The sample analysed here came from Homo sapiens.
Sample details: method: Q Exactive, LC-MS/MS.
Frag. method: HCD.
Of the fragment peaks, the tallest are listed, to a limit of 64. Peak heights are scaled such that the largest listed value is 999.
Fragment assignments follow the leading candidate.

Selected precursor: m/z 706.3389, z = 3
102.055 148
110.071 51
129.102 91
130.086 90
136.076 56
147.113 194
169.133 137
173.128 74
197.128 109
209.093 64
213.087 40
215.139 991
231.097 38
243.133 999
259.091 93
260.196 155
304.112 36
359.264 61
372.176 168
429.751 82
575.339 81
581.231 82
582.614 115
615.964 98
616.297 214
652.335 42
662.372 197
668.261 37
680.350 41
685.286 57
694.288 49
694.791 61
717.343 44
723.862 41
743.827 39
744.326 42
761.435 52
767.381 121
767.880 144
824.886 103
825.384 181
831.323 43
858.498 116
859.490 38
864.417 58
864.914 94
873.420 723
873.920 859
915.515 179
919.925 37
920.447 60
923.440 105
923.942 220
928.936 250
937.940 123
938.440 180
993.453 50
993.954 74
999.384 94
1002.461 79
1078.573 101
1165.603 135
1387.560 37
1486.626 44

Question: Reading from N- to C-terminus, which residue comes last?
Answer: That is lysine (K).

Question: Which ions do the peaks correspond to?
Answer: 147.11: y1 +K | 260.20: y2 +I | 359.26: y3 +V | 575.34: y5 +SE | 662.37: y6 +S | 761.44: y7 +V | 858.50: y8 +P | 429.75: y8^2+ | 915.52: y9 +G | 1078.57: y10 +Y | 1165.60: y11 +S | 680.35: y13^2+ +GH | 723.86: y14^2+ +S | 767.38: y15^2+ +S | 824.89: y16^2+ +D | 873.42: y17^2+ +P | 582.61: y17^3+ | 937.94: y18^2+ +E | 1002.46: y19^2+ +E | 243.13: b2 +LE | 372.18: b3 +E | 129.10: y1-H2O | 130.09: y1-NH3 | 864.42: y17-H2O^2+ | 864.91: y17-NH3^2+ | 928.94: y18-H2O^2+ | 993.45: y19-H2O^2+ | 993.95: y19-NH3^2+ | 215.14: a2 | 169.13: int(PV-CO) | 197.13: int(PV) | 213.09: int(PD) | 231.10: int(EE-CO) | 259.09: int(EE) | 304.11: int(SSE) | 581.23: int(PDSSGH) | 102.06: E immonium | 110.07: H immonium | 136.08: Y immonium | 767.88: y15^2+ isotope | 825.38: y16^2+ isotope | 873.92: y17^2+ isotope | 938.44: y18^2+ isotope

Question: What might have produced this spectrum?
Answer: LEEPDSSGHSYGPVSSEVIK
ID confidence: 0.99